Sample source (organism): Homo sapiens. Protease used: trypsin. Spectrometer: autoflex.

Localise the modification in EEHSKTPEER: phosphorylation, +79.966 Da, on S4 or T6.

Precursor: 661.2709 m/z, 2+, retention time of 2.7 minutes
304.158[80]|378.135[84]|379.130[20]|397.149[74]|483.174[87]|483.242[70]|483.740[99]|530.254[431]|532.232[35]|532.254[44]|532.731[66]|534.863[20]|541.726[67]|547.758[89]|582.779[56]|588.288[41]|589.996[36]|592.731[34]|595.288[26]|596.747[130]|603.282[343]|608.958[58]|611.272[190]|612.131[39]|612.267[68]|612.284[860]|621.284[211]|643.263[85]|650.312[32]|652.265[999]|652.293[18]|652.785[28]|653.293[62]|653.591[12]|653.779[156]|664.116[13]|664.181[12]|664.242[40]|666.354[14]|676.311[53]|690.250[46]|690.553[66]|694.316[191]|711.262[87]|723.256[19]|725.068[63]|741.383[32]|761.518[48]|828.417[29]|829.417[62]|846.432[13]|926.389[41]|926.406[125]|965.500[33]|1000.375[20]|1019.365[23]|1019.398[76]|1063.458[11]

The residue carrying it is T6: EEHSKT[Phospho]PEER. T6 accounts for b4 at 483.174, b5 at 611.272 and y5 at 711.262, which S4 cannot do.

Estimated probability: 0.99
Peak labels: {"652.27": "precursor-H2O^2", "612.28": "precursor-H3PO4^2", "530.25": "y4", "694.32": "b6-H3PO4", "611.27": "b5", "596.75": "y9^2", "926.41": "y7", "547.76": "y9-H3PO4^2", "483.17": "b4", "711.26": "y5", "378.14": "b3-H2O", "304.16": "y2", "483.24": "y8-H3PO4^2", "532.23": "y8^2", "741.38": "y6-H3PO4", "828.42": "y7-H3PO4", "1000.38": "b8-H2O", "1063.46": "y8"}